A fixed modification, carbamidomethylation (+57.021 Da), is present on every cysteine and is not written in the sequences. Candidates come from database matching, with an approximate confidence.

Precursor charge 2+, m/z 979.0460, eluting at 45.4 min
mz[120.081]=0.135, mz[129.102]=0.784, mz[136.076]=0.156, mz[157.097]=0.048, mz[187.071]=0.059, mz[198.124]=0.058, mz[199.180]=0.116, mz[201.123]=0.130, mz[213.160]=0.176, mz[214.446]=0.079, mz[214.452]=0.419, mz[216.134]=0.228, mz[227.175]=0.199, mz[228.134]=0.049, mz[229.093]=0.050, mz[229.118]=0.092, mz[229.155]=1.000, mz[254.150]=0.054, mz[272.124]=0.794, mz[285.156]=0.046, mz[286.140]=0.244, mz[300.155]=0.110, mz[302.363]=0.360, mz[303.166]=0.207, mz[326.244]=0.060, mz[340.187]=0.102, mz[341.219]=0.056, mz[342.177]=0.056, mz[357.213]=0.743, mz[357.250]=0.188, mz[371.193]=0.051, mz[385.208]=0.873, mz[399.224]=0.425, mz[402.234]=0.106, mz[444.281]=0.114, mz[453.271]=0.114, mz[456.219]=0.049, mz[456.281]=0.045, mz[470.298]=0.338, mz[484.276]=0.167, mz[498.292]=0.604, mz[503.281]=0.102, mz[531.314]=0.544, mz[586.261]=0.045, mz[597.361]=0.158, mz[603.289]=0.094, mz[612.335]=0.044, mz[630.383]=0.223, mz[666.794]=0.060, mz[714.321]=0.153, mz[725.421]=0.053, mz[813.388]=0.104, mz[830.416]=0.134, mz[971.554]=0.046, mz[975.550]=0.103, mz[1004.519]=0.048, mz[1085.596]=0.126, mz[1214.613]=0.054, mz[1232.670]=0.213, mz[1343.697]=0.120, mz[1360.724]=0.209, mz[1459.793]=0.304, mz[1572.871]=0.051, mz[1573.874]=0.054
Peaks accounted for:
229.16: y2
357.25: y3
444.28: y4
531.31: y5
630.38: y6
971.55: y9
1085.60: y10
1232.67: y11
1360.72: y12
1459.79: y13
1572.87: y14
157.10: b2
272.12: b3
385.21: b4
498.29: b5
597.36: b6
725.42: b7
1214.61: b11
1343.70: y12-NH3
129.10: a2
357.21: a4
470.30: a5
198.12: internal-SK-H2O
199.18: internal-II-CO
201.12: internal-DI-CO
213.16: internal-IV
216.13: internal-SK
227.18: internal-II
228.13: internal-VQ
229.09: internal-NN
229.12: internal-DI
285.16: internal-SSK-H2O
286.14: internal-GDI
303.17: internal-SSK
326.24: internal-IIV
341.22: internal-IVQ
342.18: internal-NNI
399.22: internal-GDII
402.23: internal-VSSK
456.22: internal-NNNI
120.08: imm F
1573.87: y14 isotope
Proposed peptide: VGDIIVQFNNNIVSSKPL (0.99)
Modifications: none
Chemical formula: C88H145N23O27
Calculated mass: 1956.0680 Da
Precursor mass error: +4.8 ppm
Matched intensity: 80%
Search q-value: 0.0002
Specificity: one end was not made by the enzyme
Order taken from the database: V1-G2, P17-L18

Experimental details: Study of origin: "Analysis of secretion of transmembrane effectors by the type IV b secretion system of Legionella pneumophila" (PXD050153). The sample comes from Legionella pneumophila. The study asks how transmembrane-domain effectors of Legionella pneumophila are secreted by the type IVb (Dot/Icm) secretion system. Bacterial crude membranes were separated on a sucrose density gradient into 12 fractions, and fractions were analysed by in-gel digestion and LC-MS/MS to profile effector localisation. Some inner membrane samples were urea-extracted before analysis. Digestion protease: trypsin. Recorded with HCD fragmentation (instrument: Q Exactive).